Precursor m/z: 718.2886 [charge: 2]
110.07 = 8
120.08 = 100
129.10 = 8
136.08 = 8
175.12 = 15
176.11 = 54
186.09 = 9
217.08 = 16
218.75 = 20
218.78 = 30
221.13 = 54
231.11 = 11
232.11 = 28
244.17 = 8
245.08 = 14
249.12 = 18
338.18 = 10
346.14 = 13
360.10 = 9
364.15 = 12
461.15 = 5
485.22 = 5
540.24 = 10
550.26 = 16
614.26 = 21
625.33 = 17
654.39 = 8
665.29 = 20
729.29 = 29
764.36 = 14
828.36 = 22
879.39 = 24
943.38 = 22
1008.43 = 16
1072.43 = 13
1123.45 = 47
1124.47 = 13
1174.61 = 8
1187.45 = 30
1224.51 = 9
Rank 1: FTDEDVDEM[Oxidation]YR
Conf.: high, 99%
Modifications: oxidation on M9
Bond coverage: 9 of 10
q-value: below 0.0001
Source protein: Myosin regulatory light chain sqh (sqh, P40423)
Neutral mass: 1434.563 Da
Interpreted peaks:
120.08 imm. F
136.08 imm. Y
175.12 y1
217.08 internal TD
221.13 a2
231.11 b2-H2O
245.08 internal DE
249.12 b2
338.18 y2
346.14 b3-H2O
360.10 internal DED
364.15 b3
461.15 internal TDED
485.22 y3
550.26 y4-CH4SO
614.26 y4
665.29 y5-CH4SO
729.29 y5
764.36 y6-CH4SO
828.36 y6
879.39 y7-CH4SO
943.38 y7
1008.43 y8-CH4SO
1072.43 y8
1123.45 y9-CH4SO
1187.45 y9
1224.51 y10-CH4SO

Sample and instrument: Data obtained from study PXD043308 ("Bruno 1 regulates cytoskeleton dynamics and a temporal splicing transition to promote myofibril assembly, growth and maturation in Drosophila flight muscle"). Organism: Drosophila melanogaster. The sample: material: flight muscle. The digesting enzyme was trypsin. Spectra were recorded on Q Exactive HF using HCD fragmentation.